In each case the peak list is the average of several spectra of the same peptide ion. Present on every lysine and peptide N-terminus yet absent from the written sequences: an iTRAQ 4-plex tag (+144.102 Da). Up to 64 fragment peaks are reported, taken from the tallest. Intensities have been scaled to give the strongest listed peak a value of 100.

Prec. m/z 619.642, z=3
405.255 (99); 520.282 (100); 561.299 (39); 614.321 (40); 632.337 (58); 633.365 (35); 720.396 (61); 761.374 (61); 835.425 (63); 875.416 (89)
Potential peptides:
#1 LSESAENFDSLDNK | very high, 99%
Modifications: only the fixed ones; Formula: C73[13C]6H125N19[15N]2O30; Theoretical neutral mass: 1855.9043 Da
Ions assigned:
m/z 520.282: y3
m/z 405.255: y2
m/z 875.416: b7
m/z 835.425: y6
m/z 761.374: b6
m/z 720.396: y5
m/z 632.337: b5
m/z 614.321: b5-H2O
m/z 561.299: b4
m/z 633.365: y4

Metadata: Source organism: Plasmodium falciparum. Acquired with HCD fragmentation.